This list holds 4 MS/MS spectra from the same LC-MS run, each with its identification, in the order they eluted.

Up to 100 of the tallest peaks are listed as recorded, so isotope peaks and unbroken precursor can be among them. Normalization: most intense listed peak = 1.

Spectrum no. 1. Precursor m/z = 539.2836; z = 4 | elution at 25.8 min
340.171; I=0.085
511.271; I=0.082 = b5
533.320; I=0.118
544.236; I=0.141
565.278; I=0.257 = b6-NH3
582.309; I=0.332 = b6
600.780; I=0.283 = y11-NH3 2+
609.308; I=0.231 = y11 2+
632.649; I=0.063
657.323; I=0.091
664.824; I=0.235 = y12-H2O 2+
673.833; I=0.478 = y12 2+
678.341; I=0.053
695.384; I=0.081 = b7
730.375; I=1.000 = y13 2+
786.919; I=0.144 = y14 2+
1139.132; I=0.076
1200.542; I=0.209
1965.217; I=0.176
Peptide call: KNPGNALLEYRGNAGSHDLK, very likely
Precursor mass error: +3.5 ppm; Precursor neutral mass: 2153.105 Da

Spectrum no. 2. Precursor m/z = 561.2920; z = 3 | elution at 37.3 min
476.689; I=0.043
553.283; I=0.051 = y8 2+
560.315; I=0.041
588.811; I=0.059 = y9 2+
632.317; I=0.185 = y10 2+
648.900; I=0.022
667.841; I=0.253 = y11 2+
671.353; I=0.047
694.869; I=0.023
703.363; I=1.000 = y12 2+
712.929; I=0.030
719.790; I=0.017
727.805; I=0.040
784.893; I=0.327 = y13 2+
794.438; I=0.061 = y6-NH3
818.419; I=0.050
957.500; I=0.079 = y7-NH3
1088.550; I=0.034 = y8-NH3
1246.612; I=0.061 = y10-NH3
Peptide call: LYAASAMYGYFLRR, very likely
Precursor mass error: +5.7 ppm; Precursor neutral mass: 1680.854 Da

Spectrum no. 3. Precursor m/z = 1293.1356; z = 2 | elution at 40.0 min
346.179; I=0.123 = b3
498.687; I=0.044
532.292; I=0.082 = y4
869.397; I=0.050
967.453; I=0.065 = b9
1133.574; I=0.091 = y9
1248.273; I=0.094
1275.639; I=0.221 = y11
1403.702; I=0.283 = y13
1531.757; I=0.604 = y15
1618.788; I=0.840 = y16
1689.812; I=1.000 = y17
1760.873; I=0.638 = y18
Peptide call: M(ox)VVSTYQAASGAGAAAMEELVQQTR, very likely
Precursor mass error: +11.8 ppm; Precursor neutral mass: 2584.257 Da

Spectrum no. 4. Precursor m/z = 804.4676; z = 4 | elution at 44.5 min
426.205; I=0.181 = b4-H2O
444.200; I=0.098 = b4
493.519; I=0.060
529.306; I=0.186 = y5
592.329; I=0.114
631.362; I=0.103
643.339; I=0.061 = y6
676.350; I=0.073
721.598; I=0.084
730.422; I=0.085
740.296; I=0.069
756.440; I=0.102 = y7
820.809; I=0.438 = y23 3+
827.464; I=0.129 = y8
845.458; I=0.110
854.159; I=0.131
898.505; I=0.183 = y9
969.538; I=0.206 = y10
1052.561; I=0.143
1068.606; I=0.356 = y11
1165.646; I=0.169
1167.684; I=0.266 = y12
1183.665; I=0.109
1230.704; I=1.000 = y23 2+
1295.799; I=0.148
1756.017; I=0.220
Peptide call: LESNIVVPEIKEDQVLIKVVAAALNPVDAK, very likely
Precursor mass error: +5.9 ppm; Precursor neutral mass: 3213.841 Da

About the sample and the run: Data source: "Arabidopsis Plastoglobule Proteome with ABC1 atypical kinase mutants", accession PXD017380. Sample organism: Arabidopsis thaliana. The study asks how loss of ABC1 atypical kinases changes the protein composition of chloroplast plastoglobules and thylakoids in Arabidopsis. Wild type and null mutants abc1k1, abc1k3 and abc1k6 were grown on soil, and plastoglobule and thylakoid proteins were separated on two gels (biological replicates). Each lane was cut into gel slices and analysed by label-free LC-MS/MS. Recorded for this sample: strain: Col-0; time: 2.5 weeks growth; medium: soil, 16 hour photoperiod. The proteins underwent trypsin digestion. Instrument = Q Exactive.